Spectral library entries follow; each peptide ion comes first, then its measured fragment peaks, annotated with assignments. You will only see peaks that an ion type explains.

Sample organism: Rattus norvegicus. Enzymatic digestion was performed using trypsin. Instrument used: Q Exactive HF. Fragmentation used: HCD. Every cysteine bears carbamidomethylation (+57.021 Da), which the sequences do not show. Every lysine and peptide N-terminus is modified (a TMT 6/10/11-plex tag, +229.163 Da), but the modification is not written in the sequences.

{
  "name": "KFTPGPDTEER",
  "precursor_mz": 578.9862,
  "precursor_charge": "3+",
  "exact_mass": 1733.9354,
  "peaks": [[102.055, 4, "E immonium"], [112.087, 9, "R-NH3 immonium"], [157.107, 2, "y1-H2O"], [158.092, 34, "y1-NH3"], [175.119, 100, "y1"], [230.170, 33, "tag ion"], [287.132, 3, "y2-NH3"], [294.218, 10, "b1++"], [304.162, 37, "y2"], [367.753, 12, "b2++"], [373.665, 2, "y6++"], [409.265, 3, "b3-H2O++"], [418.277, 40, "b3++"], [450.705, 7, "y8++"], [495.313, 10, "b5++"], [534.251, 26, "y4"], [572.985, 8, "parent-H2O+++"], [573.308, 3, "parent-NH3+++"], [601.353, 32, "b7++"], [651.878, 8, "b8++"], [716.398, 23, "b9++"], [746.334, 5, "y6"], [780.918, 10, "b10++"], [803.352, 9, "y7"], [807.543, 2, "a3"], [835.543, 6, "b3"], [900.407, 34, "y8"], [1148.521, 4, "y10"]]
}
Probability correct: 99%

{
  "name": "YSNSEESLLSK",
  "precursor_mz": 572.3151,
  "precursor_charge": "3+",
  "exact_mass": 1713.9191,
  "peaks": [[102.056, 26, "E immonium"], [136.076, 41, "Y immonium"], [230.171, 52, "tag ion"], [376.277, 71, "y1"], [463.310, 100, "y2"], [576.393, 55, "y3"], [594.308, 13, "b3"], [663.342, 12, "b4-H2O"], [681.344, 16, "b4"], [776.512, 7, "y5"], [810.388, 21, "b5"], [939.425, 14, "b6"], [1008.457, 27, "b7-H2O"], [1009.442, 14, "b7-NH3"], [1026.453, 25, "b7"]]
}
Probability correct: 99%

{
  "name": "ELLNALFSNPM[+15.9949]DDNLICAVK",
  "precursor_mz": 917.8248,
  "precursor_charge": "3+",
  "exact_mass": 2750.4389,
  "peaks": [[120.082, 24, "F immonium"], [230.172, 25, "tag ion"], [245.096, 8, "int(PM[+15.9949])"], [359.215, 10, "b1"], [360.122, 16, "int(PM[+15.9949]D)"], [376.276, 81, "y1"], [472.299, 11, "b2"], [475.153, 17, "int(PM[+15.9949]DD)"], [475.352, 27, "y2"], [546.383, 31, "y3"], [585.387, 16, "b3"], [699.423, 16, "b4"], [702.279, 17, "int(PM[+15.9949]DDNL)"], [706.415, 100, "y4"], [760.900, 19, "y11++"], [770.461, 51, "b5"], [819.501, 54, "y5"], [883.548, 63, "b6"], [932.579, 12, "y6"], [1030.606, 31, "b7"], [1046.639, 9, "y7"], [1117.666, 19, "b8"], [1213.694, 16, "b9-H2O"], [1231.692, 44, "b9"]]
}
Probability correct: 99%

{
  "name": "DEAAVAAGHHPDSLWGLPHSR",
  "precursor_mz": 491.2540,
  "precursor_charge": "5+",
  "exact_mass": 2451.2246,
  "peaks": [[102.056, 11, "E immonium"], [110.072, 100, "H immonium"], [112.087, 6, "R-NH3 immonium"], [158.093, 8, "y1-NH3"], [159.092, 35, "W immonium"], [175.119, 42, "y1"], [230.171, 38, "tag ion"], [248.635, 20, "y4++"], [262.151, 6, "y2"], [345.196, 10, "b1"], [399.211, 11, "y3"], [474.237, 32, "b2"], [496.263, 72, "y4"], [545.279, 48, "b3"], [588.325, 11, "a4"], [609.343, 6, "y5"], [616.315, 83, "b4"], [666.370, 35, "y6"], [715.385, 14, "b5"], [852.451, 16, "y7"]]
}
Probability correct: 99%